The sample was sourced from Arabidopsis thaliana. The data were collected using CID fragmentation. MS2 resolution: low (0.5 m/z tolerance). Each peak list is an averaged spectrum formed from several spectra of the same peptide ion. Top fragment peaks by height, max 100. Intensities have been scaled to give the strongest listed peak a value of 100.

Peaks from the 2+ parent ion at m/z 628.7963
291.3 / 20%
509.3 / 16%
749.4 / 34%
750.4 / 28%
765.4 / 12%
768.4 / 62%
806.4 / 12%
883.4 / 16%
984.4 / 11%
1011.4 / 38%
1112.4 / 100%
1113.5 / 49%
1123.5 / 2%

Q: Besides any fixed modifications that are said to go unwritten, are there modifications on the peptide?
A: Yes, an iTRAQ 4-plex tag on the N-terminus, carbamidomethylation on C4, carbamidomethylation on C7 and an iTRAQ 4-plex tag on K8.

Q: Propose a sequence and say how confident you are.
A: [iTRAQ4plex]-TEDC[Carbamidomethyl]VGC[Carbamidomethyl]K[iTRAQ4plex], probability 99%

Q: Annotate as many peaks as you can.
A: 291.3 y1+, 749.4 b5+, 806.4 b6+, 1011.4 y7+

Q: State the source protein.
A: Photosystem I iron-sulfur center (psaC, P62090), residues 45 to 52.

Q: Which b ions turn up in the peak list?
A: b5 and b6.

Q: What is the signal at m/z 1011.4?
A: mz=1011.4; ion=y7+; description=the last 7 residues (EDCVGCK), charge 1+

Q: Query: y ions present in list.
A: y1 and y7.